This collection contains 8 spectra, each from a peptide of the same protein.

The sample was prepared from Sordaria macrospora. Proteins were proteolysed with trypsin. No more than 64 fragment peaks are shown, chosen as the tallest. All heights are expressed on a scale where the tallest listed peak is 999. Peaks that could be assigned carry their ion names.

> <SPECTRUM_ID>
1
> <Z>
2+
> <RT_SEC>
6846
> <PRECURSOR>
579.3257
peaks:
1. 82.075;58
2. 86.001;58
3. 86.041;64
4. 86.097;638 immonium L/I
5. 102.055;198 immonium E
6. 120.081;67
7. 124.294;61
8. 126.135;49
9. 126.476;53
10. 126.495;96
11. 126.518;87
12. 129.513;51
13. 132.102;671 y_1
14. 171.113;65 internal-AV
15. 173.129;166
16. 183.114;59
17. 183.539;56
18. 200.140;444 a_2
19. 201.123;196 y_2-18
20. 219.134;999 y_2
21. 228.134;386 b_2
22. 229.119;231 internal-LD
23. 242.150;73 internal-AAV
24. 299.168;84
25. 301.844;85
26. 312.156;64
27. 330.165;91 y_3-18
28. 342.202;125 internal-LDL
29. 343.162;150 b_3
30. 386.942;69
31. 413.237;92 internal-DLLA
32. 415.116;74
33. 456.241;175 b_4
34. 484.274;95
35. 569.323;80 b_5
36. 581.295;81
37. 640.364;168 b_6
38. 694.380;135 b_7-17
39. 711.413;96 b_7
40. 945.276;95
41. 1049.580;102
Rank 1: NLDLLAAVESL (0.99)

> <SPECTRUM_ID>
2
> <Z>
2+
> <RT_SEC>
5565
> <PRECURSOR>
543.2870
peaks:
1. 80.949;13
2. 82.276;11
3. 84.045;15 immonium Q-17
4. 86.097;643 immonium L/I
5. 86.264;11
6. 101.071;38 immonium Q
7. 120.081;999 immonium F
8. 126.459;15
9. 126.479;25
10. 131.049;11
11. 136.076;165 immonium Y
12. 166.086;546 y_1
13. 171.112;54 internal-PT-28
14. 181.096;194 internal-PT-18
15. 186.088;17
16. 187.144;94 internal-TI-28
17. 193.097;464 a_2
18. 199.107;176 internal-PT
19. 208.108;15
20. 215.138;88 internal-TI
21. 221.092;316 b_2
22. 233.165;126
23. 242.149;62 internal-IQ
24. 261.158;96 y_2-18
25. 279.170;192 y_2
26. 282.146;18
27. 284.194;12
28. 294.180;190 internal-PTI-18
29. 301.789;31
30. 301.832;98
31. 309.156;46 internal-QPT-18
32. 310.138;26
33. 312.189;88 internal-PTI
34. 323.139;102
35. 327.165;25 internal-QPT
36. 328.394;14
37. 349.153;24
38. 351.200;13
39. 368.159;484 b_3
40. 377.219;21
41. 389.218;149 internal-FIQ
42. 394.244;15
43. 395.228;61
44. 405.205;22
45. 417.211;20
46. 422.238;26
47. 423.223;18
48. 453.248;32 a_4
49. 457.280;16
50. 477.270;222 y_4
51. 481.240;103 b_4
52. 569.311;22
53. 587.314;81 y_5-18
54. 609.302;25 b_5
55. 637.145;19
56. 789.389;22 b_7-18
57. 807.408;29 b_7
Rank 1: GYFIQPTIF (0.99)

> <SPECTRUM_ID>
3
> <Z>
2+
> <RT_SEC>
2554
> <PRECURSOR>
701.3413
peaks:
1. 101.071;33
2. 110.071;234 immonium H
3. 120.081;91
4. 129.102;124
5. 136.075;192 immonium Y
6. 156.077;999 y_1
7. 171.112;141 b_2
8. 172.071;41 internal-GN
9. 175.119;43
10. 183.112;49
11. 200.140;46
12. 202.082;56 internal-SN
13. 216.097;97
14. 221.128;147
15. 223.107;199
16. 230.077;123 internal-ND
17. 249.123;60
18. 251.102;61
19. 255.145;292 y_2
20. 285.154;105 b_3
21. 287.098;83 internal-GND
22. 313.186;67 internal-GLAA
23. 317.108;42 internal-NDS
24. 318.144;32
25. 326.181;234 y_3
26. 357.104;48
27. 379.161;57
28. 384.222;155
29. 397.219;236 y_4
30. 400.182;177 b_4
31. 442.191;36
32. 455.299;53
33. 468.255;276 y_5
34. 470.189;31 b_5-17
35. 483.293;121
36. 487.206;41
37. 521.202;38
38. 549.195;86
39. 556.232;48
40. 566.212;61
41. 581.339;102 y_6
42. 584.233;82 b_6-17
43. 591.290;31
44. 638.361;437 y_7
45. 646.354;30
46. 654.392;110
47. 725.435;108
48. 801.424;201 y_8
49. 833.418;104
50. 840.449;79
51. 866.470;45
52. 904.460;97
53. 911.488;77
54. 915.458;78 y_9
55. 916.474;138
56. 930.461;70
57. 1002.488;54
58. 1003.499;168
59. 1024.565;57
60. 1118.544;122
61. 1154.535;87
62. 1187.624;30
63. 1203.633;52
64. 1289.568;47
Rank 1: LGNDSNYGLAAAVH (0.99)

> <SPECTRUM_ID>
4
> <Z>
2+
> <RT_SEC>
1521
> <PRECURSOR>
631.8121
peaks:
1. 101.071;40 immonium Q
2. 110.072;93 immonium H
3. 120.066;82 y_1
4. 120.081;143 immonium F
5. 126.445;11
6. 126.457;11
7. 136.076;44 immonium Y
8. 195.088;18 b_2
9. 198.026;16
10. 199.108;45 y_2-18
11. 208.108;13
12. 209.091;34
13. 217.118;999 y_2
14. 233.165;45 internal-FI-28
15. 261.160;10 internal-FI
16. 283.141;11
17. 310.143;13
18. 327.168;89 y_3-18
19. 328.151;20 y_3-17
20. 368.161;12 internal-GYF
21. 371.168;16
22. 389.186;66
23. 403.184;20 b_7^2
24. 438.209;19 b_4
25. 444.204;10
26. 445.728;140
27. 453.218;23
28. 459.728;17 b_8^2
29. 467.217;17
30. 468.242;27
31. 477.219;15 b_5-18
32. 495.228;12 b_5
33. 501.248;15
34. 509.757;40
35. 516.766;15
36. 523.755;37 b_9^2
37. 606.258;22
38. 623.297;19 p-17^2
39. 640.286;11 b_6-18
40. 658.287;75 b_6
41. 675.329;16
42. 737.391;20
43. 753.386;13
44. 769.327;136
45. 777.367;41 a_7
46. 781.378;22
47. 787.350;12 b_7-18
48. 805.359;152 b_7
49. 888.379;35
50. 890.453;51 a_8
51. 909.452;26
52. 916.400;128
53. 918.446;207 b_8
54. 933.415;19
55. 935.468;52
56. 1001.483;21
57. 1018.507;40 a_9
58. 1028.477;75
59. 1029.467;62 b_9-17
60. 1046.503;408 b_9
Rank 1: HGDKGYFIQPT (0.99)

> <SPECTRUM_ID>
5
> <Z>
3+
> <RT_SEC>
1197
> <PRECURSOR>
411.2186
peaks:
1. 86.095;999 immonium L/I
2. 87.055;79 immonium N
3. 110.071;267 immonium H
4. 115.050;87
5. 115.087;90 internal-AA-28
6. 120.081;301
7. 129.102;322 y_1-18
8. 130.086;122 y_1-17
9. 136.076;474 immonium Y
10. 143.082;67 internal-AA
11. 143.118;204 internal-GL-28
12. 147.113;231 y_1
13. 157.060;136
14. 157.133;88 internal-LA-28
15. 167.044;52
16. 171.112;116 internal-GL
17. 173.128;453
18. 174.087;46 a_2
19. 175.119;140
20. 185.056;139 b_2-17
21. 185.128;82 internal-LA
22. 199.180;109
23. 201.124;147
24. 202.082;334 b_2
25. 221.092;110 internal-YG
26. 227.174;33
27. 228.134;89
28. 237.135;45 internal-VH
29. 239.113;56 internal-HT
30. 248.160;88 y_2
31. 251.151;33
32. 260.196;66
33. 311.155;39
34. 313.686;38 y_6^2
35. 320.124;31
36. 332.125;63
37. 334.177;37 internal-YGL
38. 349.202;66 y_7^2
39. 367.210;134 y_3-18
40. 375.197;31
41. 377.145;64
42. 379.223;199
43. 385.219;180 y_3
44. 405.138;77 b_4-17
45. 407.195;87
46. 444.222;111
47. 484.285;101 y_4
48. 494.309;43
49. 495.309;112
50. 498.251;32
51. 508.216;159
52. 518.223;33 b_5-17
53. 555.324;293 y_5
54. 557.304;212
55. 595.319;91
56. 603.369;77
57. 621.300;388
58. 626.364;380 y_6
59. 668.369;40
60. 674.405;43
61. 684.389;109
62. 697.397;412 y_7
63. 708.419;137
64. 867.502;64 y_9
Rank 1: SNYGLAAAVHTK (0.99)

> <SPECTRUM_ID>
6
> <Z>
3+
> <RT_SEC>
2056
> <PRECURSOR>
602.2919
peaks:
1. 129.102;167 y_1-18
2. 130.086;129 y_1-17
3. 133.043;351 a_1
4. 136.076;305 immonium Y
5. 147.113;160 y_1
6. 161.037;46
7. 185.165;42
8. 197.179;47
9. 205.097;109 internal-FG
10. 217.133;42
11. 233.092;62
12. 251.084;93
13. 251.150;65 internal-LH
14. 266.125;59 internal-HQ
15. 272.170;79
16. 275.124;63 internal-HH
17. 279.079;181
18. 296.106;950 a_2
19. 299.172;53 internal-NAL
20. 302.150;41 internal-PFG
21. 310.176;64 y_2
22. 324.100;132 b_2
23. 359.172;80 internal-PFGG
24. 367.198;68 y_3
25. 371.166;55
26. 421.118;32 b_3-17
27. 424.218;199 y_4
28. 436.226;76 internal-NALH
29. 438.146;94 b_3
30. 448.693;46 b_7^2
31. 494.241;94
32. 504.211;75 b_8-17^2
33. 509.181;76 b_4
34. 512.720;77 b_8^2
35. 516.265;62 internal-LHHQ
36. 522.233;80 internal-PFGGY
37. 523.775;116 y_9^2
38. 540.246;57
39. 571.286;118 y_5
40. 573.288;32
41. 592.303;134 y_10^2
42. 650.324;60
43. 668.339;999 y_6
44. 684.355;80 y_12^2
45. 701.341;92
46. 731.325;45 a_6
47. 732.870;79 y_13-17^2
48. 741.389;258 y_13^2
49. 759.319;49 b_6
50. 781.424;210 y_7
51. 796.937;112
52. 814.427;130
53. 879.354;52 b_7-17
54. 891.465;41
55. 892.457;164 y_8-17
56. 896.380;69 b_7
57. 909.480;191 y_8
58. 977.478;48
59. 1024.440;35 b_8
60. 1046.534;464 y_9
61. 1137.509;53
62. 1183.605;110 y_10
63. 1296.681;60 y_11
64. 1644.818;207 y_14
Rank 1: C[+57.0215]YNALHHQLPFGGYK (0.99)

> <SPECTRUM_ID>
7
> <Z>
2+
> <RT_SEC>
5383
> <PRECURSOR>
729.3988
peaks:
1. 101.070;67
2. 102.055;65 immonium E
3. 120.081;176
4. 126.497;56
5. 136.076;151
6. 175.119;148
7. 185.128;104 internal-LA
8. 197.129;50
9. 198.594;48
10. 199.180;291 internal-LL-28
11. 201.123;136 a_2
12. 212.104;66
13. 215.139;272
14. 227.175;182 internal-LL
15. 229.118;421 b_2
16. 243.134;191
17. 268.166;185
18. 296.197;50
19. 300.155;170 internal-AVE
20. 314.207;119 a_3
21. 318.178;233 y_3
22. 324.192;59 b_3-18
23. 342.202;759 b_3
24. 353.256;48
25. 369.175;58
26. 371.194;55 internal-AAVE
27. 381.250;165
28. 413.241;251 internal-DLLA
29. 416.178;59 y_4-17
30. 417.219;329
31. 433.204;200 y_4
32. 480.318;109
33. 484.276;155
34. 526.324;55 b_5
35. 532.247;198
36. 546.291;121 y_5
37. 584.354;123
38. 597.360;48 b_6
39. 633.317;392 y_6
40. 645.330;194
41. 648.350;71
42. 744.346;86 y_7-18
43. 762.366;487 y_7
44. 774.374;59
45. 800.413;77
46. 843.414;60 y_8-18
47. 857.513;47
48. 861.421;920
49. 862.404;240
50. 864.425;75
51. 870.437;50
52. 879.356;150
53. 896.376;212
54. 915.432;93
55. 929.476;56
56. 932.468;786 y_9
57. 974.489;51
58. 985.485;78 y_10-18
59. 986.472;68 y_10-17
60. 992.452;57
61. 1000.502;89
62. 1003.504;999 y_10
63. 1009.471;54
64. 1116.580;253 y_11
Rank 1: LDLLAAVESLDNGK (0.99)

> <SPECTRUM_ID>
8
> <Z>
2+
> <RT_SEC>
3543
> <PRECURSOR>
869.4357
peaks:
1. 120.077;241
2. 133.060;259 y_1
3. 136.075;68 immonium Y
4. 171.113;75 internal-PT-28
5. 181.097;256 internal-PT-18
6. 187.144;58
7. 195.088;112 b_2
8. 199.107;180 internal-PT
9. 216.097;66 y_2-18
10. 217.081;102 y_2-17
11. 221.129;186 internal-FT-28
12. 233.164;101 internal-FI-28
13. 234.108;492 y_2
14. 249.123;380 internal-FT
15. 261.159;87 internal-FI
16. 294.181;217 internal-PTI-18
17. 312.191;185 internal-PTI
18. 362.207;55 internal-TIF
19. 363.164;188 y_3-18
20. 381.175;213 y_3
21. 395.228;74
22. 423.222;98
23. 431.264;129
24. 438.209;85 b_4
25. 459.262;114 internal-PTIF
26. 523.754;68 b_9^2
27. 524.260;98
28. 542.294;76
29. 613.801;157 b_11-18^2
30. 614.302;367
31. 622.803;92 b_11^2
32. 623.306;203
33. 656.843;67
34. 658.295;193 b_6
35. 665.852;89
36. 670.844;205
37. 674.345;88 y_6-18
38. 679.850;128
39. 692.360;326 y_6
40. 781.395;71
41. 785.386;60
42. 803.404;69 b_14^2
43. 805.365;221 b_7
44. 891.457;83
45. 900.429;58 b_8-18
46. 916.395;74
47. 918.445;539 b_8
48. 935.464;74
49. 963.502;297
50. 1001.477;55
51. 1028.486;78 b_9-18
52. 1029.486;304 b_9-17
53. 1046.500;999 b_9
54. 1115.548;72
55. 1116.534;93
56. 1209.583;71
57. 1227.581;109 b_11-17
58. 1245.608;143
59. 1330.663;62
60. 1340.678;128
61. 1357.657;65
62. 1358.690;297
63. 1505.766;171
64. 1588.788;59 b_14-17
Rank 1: HGDKGYFIQPTIFTN (0.99)

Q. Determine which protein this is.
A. Aldehyde dehydrogenase (SMACR_08869, A0A8S8ZEQ2).

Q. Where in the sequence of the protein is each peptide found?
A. NLDLLAAVESL (97-107), LDLLAAVESLDNGK (98-111), HGDKGYFIQPT (372-382), HGDKGYFIQPTIFTN (372-386), GYFIQPTIF (376-384), LGNDSNYGLAAAVH (417-430), SNYGLAAAVHTK (421-432), CYNALHHQLPFGGYK (453-467).

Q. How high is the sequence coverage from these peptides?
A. Covered residues: 61/494 (12%).